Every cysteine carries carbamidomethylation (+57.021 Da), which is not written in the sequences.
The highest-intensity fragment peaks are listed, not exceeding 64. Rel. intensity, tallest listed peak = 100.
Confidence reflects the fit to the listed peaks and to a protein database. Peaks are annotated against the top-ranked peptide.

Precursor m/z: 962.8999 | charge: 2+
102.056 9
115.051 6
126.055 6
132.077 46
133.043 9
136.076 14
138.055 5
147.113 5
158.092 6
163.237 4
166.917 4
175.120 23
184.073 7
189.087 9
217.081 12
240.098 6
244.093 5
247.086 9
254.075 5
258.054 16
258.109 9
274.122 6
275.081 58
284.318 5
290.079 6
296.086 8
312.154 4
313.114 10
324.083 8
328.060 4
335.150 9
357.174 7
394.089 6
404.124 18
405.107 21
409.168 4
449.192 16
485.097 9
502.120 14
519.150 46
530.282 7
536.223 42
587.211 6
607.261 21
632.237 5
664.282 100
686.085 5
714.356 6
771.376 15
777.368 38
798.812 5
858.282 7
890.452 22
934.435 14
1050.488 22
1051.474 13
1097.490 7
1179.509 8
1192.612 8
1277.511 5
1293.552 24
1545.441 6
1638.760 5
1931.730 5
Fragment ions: 175.120 [y1] | 335.150 [y2] | 449.192 [y3] | 536.223 [y4] | 607.261 [y5] | 664.282 [y6] | 777.368 [y7] | 890.452 [y8] | 1050.488 [y9] | 275.081 [b2] | 404.124 [b3] | 519.150 [b4] | 632.237 [b5] | 158.092 [y1-NH3] | 258.054 [b2-NH3] | 502.120 [b4-NH3] | 247.086 [a2] | 244.093 [int. NE] | 274.122 [int. CL] | 290.079 [int. CE] | 357.174 [int. INE] | 405.107 [int. CED] | 102.056 [immonium E] | 133.043 [immonium C(cam)]
Top candidate: NCEDINECLLGASNCR (confidence 99%)
PTMs: only the fixed ones; Formula: C73H121N25O30S3

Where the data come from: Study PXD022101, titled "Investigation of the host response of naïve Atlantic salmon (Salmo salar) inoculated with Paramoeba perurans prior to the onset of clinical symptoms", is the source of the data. Organism of origin: Salmo salar. Recorded for this sample: material: blood serum. Peptides were produced with trypsin as the protease. Instrument used: Q Exactive. Fragmentation used: HCD.